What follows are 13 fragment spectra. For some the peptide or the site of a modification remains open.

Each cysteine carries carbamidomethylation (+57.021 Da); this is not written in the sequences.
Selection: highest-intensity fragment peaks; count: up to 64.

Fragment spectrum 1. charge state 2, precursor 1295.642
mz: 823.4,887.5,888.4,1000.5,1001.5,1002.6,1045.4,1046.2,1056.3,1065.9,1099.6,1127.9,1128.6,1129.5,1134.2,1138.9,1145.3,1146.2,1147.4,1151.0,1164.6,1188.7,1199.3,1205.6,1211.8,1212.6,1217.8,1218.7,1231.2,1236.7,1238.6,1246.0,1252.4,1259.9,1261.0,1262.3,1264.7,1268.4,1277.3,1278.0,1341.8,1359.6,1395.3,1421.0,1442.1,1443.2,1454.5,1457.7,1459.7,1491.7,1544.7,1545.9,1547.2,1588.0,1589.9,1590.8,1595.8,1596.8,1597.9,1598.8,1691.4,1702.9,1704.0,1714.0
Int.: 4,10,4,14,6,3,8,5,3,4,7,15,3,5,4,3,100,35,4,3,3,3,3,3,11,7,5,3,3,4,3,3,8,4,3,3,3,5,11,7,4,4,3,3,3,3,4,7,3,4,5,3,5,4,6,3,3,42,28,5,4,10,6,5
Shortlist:
  LLEDVEDTSFDLIVLPGGM(ox)PGAER isolated at M+1 (confidence 0.70)
Neutral mass: 2589.269 Da (M+1 peak)
Assigned peaks: [(887.5, "y9 or a8"), (1000.5, "y10"), (1001.5, "y10 isotope"), (1099.6, "y11"), (1236.7, "a11"), (1264.7, "b11"), (1359.6, "b12-H2O"), (1589.9, "b14"), (1590.8, "b14 isotope"), (1702.9, "b15"), (1704.0, "b15 isotope")]

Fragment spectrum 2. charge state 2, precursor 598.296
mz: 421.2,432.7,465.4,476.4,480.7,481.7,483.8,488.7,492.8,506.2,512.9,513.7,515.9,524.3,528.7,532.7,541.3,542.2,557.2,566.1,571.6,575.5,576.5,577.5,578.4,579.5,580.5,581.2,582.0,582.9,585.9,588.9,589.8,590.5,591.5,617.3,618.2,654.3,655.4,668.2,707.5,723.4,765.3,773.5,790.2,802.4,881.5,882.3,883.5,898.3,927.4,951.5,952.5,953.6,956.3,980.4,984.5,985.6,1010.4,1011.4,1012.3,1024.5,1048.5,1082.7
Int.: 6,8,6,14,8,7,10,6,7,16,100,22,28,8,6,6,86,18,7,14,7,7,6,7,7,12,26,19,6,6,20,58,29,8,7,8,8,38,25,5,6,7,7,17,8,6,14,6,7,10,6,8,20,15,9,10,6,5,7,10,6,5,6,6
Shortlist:
  LGPYM(ox)EELAR isolated at M+1 (confidence 0.95)
Modifications: oxidation on M5
Calculated monoisotopic mass: 1193.5751 Da
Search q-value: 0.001
From protein: UTP-monosaccharide-1-phosphate uridylyltransferase (KP509_19G034100, A0A8T2SMG5)
Neutral mass: 1194.577 Da (M+1 peak)
Assigned peaks: [(512.9, "y8²⁺"), (541.3, "y9²⁺"), (588.9, "p-H2O²⁺"), (617.3, "y5"), (707.5, "b6"), (927.4, "y7"), (1024.5, "y8")]

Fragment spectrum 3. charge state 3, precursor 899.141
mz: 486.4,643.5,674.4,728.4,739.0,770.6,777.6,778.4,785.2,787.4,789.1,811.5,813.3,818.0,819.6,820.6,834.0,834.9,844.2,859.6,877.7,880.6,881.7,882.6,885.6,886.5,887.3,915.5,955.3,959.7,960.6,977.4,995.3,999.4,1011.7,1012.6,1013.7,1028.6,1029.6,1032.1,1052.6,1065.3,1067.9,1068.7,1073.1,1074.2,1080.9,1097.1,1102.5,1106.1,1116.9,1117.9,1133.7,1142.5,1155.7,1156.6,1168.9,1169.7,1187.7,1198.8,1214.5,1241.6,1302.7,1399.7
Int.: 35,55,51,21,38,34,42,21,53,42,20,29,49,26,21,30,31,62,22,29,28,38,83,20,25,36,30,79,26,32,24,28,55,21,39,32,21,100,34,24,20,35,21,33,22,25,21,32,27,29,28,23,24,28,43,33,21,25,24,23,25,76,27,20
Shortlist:
  AIKDEVEDLEAAGINVIQIDEAALR (confidence 0.90)
Modifications: none
Calculated monoisotopic mass: 2694.4076 Da
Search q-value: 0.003
From protein: 5-methyltetrahydropteroyltriglutamate--homocysteine S-methyltransferase (KP509_12G086700, A0A8T2TNS2)
Neutral mass: 2694.401 Da
Assigned peaks: [(674.4, "y6"), (777.6, "y15²⁺"), (785.2, "b15²⁺"), (787.4, "y7"), (834.9, "b16²⁺"), (915.5, "y8"), (955.3, "b18²⁺"), (1011.7, "b19²⁺"), (1028.6, "y9"), (1029.6, "y9 isotope"), (1133.7, "b21²⁺"), (1142.5, "b10"), (1241.6, "y11")]

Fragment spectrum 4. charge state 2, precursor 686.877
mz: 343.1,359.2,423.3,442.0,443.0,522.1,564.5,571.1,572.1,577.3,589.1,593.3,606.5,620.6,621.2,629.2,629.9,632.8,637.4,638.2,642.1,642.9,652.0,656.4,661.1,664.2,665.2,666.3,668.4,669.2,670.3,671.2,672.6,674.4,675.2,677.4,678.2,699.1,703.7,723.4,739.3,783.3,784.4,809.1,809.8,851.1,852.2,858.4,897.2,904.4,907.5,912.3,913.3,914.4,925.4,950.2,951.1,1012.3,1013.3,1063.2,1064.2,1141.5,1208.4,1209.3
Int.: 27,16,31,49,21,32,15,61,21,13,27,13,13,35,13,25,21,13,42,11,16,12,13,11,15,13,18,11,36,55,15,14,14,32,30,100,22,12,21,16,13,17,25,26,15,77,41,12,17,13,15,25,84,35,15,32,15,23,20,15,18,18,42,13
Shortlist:
  VPILVFN(deam)GELDR (confidence 0.80)
Neutral mass: 1371.739 Da
Assigned peaks: [(423.3, "b4"), (522.1, "b5"), (589.1, "y5"), (637.4, "y11²⁺"), (669.2, "b6"), (670.3, "b6 isotope"), (784.4, "b7"), (851.1, "y7"), (852.2, "y7 isotope"), (950.2, "y8"), (951.1, "y8 isotope"), (1063.2, "y9")]

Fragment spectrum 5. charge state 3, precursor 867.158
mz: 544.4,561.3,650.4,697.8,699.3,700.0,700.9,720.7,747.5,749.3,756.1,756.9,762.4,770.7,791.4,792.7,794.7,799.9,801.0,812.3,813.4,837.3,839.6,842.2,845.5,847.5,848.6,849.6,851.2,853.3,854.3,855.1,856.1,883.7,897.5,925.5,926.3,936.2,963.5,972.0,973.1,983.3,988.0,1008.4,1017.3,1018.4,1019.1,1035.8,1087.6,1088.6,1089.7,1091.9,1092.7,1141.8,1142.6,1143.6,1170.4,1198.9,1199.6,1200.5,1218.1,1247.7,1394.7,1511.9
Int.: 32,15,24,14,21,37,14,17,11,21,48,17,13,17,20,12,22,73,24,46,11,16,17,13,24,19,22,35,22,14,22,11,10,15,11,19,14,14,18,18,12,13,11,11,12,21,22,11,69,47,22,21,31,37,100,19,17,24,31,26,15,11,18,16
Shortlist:
  AGMGVFANLRPAIVLPQLVDSSTLK isolated at M+2 (confidence 0.70)
  AGMGVFAN(deam)LRPAIVLPQLVDSSTLK isolated at M+1 (confidence 0.05)
The 1 Da shift has two readings: isotope or deamidation.
Neutral mass: 2598.452 Da (M+2 peak)
Assigned peaks (best match): [(544.4, "y10²⁺"), (650.4, "y6 or y12²⁺"), (699.3, "b14²⁺"), (749.3, "y7"), (756.1, "b15²⁺"), (791.4, "y15²⁺"), (845.5, "y8-NH3"), (925.5, "y17²⁺ or b18²⁺"), (1018.4, "y19²⁺"), (1087.6, "y10"), (1088.6, "y10 isotope"), (1091.9, "y20²⁺")]

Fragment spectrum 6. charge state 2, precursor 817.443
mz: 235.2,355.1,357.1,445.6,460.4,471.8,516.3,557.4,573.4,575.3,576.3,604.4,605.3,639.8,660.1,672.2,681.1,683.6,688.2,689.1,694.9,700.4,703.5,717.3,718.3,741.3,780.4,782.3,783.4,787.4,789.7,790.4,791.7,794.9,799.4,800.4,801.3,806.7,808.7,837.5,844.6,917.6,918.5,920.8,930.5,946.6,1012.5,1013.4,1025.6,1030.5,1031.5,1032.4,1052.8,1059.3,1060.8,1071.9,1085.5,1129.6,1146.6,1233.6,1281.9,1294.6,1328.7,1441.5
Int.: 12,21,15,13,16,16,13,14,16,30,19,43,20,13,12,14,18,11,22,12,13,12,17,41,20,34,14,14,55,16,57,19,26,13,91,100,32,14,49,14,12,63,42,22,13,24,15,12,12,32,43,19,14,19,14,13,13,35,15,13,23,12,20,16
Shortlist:
  N(deam)FIEVIQTLDTALR (confidence 0.90)
Modifications: deamidation on N1
Calculated monoisotopic mass: 1632.8723 Da
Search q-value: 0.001
From protein: glutathione transferase (KP509_23G046600, A0A8T2S000)
Neutral mass: 1632.871 Da
Assigned peaks: [(235.2, "a2"), (460.4, "y4"), (557.4, "y5-H2O"), (575.3, "y5"), (604.4, "b5"), (605.3, "b5 isotope"), (688.2, "y6"), (689.1, "y6 isotope"), (700.4, "b6-NH3"), (717.3, "b6"), (718.3, "b6 isotope"), (789.7, "y7"), (808.7, "p-H2O²⁺"), (917.6, "y8"), (918.5, "y8 isotope"), (946.6, "b8"), (1030.5, "y9"), (1129.6, "y10"), (1328.7, "b12-H2O")]

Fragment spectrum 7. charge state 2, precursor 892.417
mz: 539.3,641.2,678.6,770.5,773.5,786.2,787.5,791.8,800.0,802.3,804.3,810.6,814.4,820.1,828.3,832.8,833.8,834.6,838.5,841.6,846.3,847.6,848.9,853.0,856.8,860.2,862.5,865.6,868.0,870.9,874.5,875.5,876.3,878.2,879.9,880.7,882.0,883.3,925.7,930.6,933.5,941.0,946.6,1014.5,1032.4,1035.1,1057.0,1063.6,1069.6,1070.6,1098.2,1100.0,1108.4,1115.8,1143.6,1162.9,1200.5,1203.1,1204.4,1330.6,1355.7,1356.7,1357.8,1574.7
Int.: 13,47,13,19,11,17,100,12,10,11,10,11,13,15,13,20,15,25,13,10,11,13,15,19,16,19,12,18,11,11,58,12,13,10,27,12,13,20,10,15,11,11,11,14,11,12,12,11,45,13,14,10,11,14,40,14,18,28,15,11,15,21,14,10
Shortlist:
  PLPFEMDALEPYM(ox)SK (confidence 0.85)
Modifications: oxidation on M13
Calculated monoisotopic mass: 1782.8208 Da
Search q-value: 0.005
From protein: superoxide dismutase (KP509_01G120000, A0A8T2VKH7)
Neutral mass: 1782.819 Da
Assigned peaks: [(641.2, "y5"), (770.5, "y6"), (787.5, "y13²⁺"), (1014.5, "b9"), (1069.6, "y9"), (1070.6, "y9 isotope"), (1143.6, "b10"), (1200.5, "y10")]

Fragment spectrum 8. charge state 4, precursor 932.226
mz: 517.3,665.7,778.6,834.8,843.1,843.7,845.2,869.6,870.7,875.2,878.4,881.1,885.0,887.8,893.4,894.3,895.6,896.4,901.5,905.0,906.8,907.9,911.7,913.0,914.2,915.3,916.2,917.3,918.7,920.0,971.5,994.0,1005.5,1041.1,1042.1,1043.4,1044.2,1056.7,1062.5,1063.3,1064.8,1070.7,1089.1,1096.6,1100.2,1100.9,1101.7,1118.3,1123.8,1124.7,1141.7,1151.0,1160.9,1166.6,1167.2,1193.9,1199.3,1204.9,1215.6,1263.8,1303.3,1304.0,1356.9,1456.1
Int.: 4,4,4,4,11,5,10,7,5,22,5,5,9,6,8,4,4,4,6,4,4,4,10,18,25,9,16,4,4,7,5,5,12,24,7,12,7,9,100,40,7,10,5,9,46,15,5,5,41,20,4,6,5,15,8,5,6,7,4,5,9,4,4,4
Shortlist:
  LDGAAIGNGLTHPIVQVQDHGPTAYHM(ox)GLIDEIQK isolated at M+1 (confidence 0.95)
Modifications: oxidation on M27
Calculated monoisotopic mass: 3723.8679 Da
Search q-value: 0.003
From protein: Carboxypeptidase (KP509_07G068100, A0A8T2UD93)
Neutral mass: 3724.875 Da (M+1 peak)
Assigned peaks: [(517.3, "y4"), (843.1, "b25³⁺"), (845.2, "y15²⁺"), (1005.5, "y27³⁺"), (1043.4, "y28³⁺"), (1062.5, "y9"), (1100.2, "y30³⁺"), (1123.8, "y31³⁺"), (1166.6, "y33³⁺"), (1263.8, "b25²⁺"), (1303.3, "y23²⁺")]

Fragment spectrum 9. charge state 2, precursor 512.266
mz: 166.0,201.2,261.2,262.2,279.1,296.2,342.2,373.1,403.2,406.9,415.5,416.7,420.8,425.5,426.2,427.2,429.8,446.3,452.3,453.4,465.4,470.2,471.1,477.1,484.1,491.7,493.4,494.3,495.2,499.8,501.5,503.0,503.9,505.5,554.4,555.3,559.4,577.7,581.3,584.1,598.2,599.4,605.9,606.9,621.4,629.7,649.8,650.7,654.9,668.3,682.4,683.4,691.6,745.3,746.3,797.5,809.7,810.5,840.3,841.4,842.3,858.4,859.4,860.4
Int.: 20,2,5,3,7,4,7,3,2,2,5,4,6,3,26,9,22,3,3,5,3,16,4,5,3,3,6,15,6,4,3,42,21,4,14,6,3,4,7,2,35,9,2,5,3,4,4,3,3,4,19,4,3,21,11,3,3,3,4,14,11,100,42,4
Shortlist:
  ANGVQQFLF (confidence 0.99)
Modifications: none
Calculated monoisotopic mass: 1022.5185 Da
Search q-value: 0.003
From protein: NAD-dependent epimerase/dehydratase domain-containing protein (KP509_26G018800, A0A8T2RKH5)
Neutral mass: 1022.517 Da
Assigned peaks: [(166.0, "y1"), (261.2, "y2-H2O"), (279.1, "y2"), (342.2, "b4"), (426.2, "y3"), (427.2, "y3 isotope"), (452.3, "b5-H2O"), (470.2, "b5"), (471.1, "b5 isotope"), (503.0, "p-H2O²⁺"), (554.4, "y4"), (555.3, "y4 isotope"), (581.3, "b6-NH3"), (598.2, "b6"), (599.4, "b6 isotope"), (682.4, "y5"), (683.4, "y5 isotope"), (745.3, "b7"), (746.3, "b7 isotope"), (840.3, "b8-H2O"), (841.4, "b8-NH3"), (858.4, "b8"), (859.4, "b8 isotope")]

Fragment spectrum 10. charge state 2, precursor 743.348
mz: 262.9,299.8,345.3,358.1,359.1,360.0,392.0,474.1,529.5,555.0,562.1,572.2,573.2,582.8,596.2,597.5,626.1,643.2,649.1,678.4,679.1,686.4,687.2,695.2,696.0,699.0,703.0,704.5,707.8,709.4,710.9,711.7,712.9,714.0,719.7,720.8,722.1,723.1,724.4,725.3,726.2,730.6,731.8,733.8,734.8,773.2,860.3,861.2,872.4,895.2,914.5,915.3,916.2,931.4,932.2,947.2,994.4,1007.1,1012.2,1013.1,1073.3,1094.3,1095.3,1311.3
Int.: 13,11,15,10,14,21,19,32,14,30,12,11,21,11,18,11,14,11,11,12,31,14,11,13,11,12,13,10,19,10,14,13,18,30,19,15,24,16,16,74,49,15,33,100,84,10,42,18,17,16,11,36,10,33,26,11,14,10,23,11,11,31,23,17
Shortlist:
  M(ox)DEYASSLVEAVR (confidence 0.99)
Modifications: oxidation on M1
Calculated monoisotopic mass: 1484.6817 Da
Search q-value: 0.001
From protein: phosphoglucomutase (alpha-D-glucose-1,6-bisphosphate-dependent) (KP509_39G013100, A0A8T2PY76)
Neutral mass: 1484.681 Da
Assigned peaks: [(262.9, "b2"), (392.0, "b3"), (474.1, "y4"), (555.0, "b4"), (573.2, "y5"), (626.1, "b5"), (686.4, "y6"), (695.2, "b6-H2O"), (712.9, "b6"), (733.8, "p-H2O²⁺"), (773.2, "y7"), (860.3, "y8"), (861.2, "y8 isotope"), (895.2, "b8-H2O"), (931.4, "y9"), (1012.2, "b9"), (1013.1, "b9 isotope"), (1094.3, "y10"), (1095.3, "y10 isotope"), (1311.3, "b12")]

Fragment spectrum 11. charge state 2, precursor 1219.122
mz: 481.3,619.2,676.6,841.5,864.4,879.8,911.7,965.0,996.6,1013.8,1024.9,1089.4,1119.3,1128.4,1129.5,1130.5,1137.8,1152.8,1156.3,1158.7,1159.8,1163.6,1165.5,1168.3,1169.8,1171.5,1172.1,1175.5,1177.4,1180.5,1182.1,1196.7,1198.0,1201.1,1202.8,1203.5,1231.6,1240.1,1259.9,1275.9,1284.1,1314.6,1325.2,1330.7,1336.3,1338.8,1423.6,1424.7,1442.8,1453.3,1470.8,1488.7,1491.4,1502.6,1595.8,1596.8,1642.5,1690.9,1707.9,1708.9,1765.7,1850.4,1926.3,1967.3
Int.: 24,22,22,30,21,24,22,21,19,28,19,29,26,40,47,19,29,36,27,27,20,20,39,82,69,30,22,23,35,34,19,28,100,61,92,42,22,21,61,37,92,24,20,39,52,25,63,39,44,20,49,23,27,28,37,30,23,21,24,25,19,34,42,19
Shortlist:
  GNSSVEGVVHLTQDGDGPTIVQVK isolated at M+1 (confidence 0.65)
Neutral mass: 2436.229 Da (M+1 peak)
Assigned peaks: [(841.5, "y8"), (996.6, "y19²⁺"), (1089.4, "y21²⁺"), (1128.4, "y11"), (1163.6, "b12-NH3"), (1180.5, "b12"), (1423.6, "b14"), (1424.7, "b14 isotope"), (1470.8, "y14"), (1595.8, "b16"), (1596.8, "b16 isotope")]

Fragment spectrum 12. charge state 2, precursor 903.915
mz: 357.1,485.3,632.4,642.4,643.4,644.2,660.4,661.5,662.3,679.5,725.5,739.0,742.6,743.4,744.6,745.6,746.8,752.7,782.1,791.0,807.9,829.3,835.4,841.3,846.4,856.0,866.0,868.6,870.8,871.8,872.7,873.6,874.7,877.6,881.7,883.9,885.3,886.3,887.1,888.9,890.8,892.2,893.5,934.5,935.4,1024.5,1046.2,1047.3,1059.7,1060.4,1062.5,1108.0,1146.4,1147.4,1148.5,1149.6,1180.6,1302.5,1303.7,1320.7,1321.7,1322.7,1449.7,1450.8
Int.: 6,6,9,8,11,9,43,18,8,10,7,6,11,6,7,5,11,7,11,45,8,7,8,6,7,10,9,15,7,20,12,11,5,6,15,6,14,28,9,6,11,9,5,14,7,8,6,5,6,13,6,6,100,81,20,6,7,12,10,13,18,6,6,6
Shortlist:
  DQIFGVPDPSDDSQGTK isolated at M+1 (confidence 0.85)
Modifications: none
Calculated monoisotopic mass: 1804.8115 Da
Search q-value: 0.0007
From protein: Uncharacterized protein (KP509_07G019000, A0A8T2UGC0)
Neutral mass: 1805.815 Da (M+1 peak)
Assigned peaks: [(357.1, "b3"), (632.4, "a6"), (642.4, "b6-H2O"), (643.4, "b6-NH3"), (660.4, "b6"), (661.5, "b6 isotope"), (725.5, "y14²⁺"), (782.1, "y15²⁺"), (934.5, "y9"), (935.4, "y9 isotope"), (1146.4, "y11"), (1147.4, "y11 isotope"), (1302.5, "y13"), (1303.7, "y13 isotope"), (1449.7, "y14"), (1450.8, "y14 isotope")]

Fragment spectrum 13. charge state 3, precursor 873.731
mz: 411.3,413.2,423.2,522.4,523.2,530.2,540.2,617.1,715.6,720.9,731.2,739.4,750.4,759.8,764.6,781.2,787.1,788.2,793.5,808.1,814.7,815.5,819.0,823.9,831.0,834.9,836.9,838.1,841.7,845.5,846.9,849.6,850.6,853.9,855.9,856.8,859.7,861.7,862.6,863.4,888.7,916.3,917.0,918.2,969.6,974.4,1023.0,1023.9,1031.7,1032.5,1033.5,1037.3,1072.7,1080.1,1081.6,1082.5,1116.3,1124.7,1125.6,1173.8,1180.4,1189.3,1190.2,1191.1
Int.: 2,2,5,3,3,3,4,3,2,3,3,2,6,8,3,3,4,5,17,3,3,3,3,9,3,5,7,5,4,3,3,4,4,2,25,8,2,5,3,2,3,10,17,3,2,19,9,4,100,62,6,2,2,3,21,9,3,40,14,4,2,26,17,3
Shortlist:
  EIESVDNGEESSISAGN(deam)ASADRPQR (confidence 0.50)
  EIESVDNGEESSISAGNASADRPQ(deam)R (confidence 0.25)
These differ only in where the modification sits.
Neutral mass: 2618.171 Da
Assigned peaks (best match): [(823.9, "y16²⁺"), (917.0, "y18²⁺"), (974.4, "y19²⁺"), (1031.7, "y20²⁺"), (1124.7, "y22²⁺"), (1189.3, "y23²⁺ or b11")]

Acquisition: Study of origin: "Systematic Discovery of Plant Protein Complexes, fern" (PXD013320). Derived from Ceratopteris richardii. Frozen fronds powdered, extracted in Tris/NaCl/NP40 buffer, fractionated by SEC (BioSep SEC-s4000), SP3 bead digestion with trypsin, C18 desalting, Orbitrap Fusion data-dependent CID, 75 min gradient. Cleavage enzyme: trypsin. Which instrument? Orbitrap Fusion. Fragment masses are of low resolution, good to about 0.5 m/z.